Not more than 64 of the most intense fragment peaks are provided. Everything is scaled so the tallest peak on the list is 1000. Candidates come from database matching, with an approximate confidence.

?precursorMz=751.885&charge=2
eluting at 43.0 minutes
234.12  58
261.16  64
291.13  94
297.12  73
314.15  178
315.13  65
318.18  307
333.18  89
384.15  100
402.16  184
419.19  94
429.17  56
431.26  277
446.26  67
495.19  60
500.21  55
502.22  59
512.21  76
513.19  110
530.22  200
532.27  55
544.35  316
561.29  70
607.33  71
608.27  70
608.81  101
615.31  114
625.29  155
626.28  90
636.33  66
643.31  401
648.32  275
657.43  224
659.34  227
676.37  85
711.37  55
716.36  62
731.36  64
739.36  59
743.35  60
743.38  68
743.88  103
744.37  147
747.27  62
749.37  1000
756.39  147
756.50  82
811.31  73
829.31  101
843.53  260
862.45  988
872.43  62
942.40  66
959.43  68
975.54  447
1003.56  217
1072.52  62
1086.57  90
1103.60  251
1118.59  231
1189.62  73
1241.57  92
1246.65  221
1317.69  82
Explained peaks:
261.16,y2 +NK
318.18,y3 +G
431.26,y4 +I
544.35,y5 +L
657.43,y6 +I
756.50,y7 +V
843.53,y8 +S
1003.56,y9 +C[Carbamidomethyl]
1118.59,y10 +D
1189.62,y11 +A
1246.65,y12 +G
1317.69,y13 +A
659.34,y13^2+
716.36,y14^2+ +N
314.15,b4
500.21,b6 +AD
747.27,b8 +C[Carbamidomethyl]S
959.43,b10 +VI
1072.52,b11 +L
615.31,y12-NH3^2+
297.12,b4-NH3
829.31,b9-NH3
942.40,b10-NH3
743.38,parent-NH3^2+
315.13,int. AGAD
743.88,parent-NH3^2+ M+1
Call: ANAGADC[Carbamidomethyl]SVILIGNK 99%
Modified residues: carbamidomethylation on C7
Formula: C62H107N19O22S
Calculated mass: 1501.7559 Da
Intensity explained: 37%
Backbone bonds with an ion: 13 of 14
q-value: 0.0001
Neutral mass: 1501.755 Da
Order not shown by the fragments: N14-K15
Probably co-isolated: TDGQQTIISDIDAK [z=2] - y3 333.18, b4 402.16, y4 446.26, b5 530.22, y5 561.29, y6 648.32, y9 975.54, y10 1103.60

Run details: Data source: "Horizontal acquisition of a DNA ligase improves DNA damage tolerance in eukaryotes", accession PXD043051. The sample material stems from Adineta vaga. Sample conditions: material: whole animal soluble protein extract. Proteins were digested with trypsin. Instrument used: timsTOF Pro.